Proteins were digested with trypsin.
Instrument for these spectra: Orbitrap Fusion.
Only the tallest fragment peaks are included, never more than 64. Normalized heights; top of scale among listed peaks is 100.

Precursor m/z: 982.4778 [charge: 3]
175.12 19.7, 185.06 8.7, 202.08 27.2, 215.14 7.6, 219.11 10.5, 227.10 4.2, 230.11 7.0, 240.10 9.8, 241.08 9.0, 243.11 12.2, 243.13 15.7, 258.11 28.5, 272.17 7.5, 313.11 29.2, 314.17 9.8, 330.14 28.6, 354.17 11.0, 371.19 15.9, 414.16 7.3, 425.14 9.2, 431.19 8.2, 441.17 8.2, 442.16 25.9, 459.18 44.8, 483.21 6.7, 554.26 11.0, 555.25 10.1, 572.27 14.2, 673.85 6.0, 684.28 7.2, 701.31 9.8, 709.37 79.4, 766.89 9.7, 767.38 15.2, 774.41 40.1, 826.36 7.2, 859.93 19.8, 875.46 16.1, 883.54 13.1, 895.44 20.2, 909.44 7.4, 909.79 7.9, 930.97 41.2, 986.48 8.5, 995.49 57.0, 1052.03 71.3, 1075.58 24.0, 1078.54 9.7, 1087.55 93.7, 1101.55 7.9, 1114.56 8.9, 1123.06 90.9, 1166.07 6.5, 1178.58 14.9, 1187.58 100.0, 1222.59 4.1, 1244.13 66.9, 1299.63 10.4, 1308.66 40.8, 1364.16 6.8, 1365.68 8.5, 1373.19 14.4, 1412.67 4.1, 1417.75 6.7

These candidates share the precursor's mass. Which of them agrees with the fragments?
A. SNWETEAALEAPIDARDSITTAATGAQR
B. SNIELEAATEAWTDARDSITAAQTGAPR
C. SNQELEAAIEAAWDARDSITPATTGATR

Candidate C: SNQELEAAIEAAWDARDSITPATTGATR. Matches (b and y ions) = 4 for A, 4 for B and 23 for C.

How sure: 99%
Matched peaks: 1187.58 y23^2, 1087.55 y21^2, 1123.06 y22^2, 709.37 y14^2, 1052.03 y20^2, 1244.13 y24^2, 995.49 y19^2, 459.18 b4, 930.97 y18^2, 1308.66 y25^2, 774.41 y8, 313.11 b3-17, 330.14 b3, 258.11 int QE, 202.08 b2, 442.16 b4-17, 1075.58 y11, 895.44 y17^2, 859.93 y16^2, 175.12 y1, 875.46 y9, 371.19 int QEL, 243.13 int EL, 1178.58 y23-18^2, 572.27 b5, 243.11 int NQ, 554.26 b5-18, 1299.63 y25-18^2, 555.25 b5-17, 314.17 int LEA, 240.10 int QE-18, 701.31 b6, 1078.54 y21-18^2, 766.89 y15^2, 1114.56 y22-17^2, 185.06 b2-17, 986.48 y19-18^2, 441.17 b4-18, 431.19 a4, 215.14 int IT, 826.36 b8-17, 684.28 b6-17, 230.11 int TGA, 1364.16 y26-17^2, 1417.75 y14, 673.85 y13^2